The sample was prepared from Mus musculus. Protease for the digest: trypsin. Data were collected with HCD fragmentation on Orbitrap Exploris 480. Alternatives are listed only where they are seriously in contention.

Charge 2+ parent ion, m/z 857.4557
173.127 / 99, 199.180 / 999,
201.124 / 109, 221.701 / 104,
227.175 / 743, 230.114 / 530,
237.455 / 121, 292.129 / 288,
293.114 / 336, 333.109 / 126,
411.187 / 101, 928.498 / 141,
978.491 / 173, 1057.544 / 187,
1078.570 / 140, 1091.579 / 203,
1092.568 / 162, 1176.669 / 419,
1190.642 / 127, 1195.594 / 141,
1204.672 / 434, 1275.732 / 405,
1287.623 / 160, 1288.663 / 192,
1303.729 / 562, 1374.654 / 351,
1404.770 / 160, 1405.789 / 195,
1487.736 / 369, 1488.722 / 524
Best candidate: IILSTEDRYIVTQY
Match confidence: 0.99
Competing matches: n/a
Mods: none | Chemical formula: C78H124N18O25 | Precursor mass error: -1.0 ppm | Share of listed intensity explained: 77% | Bond coverage: 9 of 13 | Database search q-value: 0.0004 | From protein: Delta(14)-sterol reductase LBR (Lbr, Q3U9G9) | Protein positions: 163-176 | Organism: Mus musculus | Measured neutral mass: 1712.897 Da | Specificity: one end was not made by the enzyme | Stretches of unproven order: T5-E6, D7-R8, Q13-Y14
Fragment ions:
411.19,y3
1057.54,y8
1287.62,y10
1374.65,y11
1487.74,y12
227.18,b2
928.50,b8
1091.58,b9
1204.67,b10
1303.73,b11
1404.77,b12
292.13,y2-H2O
293.11,y2-NH3
199.18,a2
1176.67,a10
1275.73,a11
173.13,internal-LS-CO
201.12,internal-LS
230.11,internal-TQ